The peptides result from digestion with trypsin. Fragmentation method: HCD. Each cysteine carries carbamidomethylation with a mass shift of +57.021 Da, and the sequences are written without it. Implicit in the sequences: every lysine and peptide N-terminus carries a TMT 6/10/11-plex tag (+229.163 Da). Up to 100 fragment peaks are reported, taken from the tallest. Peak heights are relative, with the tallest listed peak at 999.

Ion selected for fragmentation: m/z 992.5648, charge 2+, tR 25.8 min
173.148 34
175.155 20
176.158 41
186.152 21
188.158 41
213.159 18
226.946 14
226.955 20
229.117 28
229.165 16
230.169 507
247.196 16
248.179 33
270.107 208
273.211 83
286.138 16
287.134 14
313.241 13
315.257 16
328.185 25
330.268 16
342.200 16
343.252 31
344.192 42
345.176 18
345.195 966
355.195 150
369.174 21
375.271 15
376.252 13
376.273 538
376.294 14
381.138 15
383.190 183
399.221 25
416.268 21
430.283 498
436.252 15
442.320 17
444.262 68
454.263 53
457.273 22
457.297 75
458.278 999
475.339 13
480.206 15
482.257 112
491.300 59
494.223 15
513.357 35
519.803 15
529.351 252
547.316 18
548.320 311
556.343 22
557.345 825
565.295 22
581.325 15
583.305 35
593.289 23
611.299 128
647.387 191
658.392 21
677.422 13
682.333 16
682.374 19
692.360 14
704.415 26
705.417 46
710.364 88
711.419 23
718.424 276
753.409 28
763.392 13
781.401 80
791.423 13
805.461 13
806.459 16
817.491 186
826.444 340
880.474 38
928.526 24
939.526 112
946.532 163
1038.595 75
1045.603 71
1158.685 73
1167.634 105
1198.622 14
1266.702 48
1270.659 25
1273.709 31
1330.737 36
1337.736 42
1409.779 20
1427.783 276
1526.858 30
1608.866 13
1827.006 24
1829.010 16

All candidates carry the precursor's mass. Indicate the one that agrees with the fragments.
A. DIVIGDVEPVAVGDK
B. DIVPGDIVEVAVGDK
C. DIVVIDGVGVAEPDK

Option B, DIVPGDIVEVAVGDK. In terms of matched b and y ions, the counts are 15 for A, 24 for B and 8 for C.

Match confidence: 99%
Annotation:
| m/z | ion |
|---|---|
| 458.278 | b2 |
| 345.195 | b1 |
| 557.345 | b3 |
| 376.273 | y1 |
| 230.169 | intact tag |
| 430.283 | a2 |
| 826.444 | b6 |
| 548.320 | y3 |
| 718.424 | y5 |
| 1427.783 | y12 |
| 529.351 | a3 |
| 270.107 | int PGD |
| 647.387 | y4 |
| 817.491 | y6 |
| 383.190 | int PGDI |
| 946.532 | y7 |
| 611.299 | int PGDIVE |
| 482.257 | int PGDIV |
| 939.526 | b7 |
| 1167.634 | b9 |
| 1038.595 | b8 |
| 1158.685 | y9 |
| 1045.603 | y8 |
| 491.300 | y2 |
| 1266.702 | b10 |
| 1337.736 | b11 |
| 1330.737 | y11 |
| 1273.709 | y10 |
| 1526.858 | y13 |
| 229.117 | int DI |
| 399.221 | int VEVA |
| 328.185 | int DIV |
| 928.526 | y7-H2O |
| 711.419 | b5 |
| 369.174 | int VPGD |
| 1409.779 | y12-H2O |
| 213.159 | int IV |
| 286.138 | int GDI |
| 342.200 | int IVE |
| 1608.866 | b14 |